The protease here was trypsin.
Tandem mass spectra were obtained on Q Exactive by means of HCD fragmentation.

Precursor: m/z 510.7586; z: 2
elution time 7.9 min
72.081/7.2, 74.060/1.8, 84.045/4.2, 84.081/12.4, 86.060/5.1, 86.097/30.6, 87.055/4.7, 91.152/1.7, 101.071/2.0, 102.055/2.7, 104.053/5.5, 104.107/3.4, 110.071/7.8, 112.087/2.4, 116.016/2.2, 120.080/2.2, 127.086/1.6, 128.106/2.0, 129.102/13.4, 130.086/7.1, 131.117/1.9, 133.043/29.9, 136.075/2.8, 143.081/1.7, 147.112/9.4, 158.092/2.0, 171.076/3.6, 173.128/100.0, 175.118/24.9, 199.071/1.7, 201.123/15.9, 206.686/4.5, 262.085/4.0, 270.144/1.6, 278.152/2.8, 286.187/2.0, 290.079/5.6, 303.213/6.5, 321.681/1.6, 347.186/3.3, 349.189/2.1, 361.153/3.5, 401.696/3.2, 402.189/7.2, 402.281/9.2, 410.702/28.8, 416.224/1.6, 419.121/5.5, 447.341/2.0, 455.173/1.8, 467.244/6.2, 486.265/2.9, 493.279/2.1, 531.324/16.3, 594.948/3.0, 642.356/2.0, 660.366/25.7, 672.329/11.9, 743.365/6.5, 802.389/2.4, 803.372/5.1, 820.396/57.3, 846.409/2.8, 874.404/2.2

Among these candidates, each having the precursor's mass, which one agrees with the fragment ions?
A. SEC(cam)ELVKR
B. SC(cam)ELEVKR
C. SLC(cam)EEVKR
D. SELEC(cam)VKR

Result: C, SLC(cam)EEVKR.

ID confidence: near certain
Assignments: 173.128: a2; 820.396: y6; 86.097: Imm-L/I; 133.043: Imm-C(cam); 410.702: y6²⁺; 660.366: y5; 175.118: y1; 531.324: y4; 201.123: b2; 84.081: Imm-K-NH3; 402.281: y3; 72.081: Imm-V; 402.189: y6-NH3²⁺; 303.213: y2; 467.244: y7²⁺; 290.079: internal C(cam)E; 419.121: internal C(cam)EE; 803.372: y6-NH3; 84.045: Imm-E-H2O; 262.085: internal C(cam)E-CO; 361.153: b3; 401.696: y6-H2O²⁺; 102.055: Imm-E; 802.389: y6-H2O; 112.087: Imm-R-NH3; 158.092: y1-NH3; 642.356: y5-H2O; 286.187: y2-NH3; 321.681: y5-H2O²⁺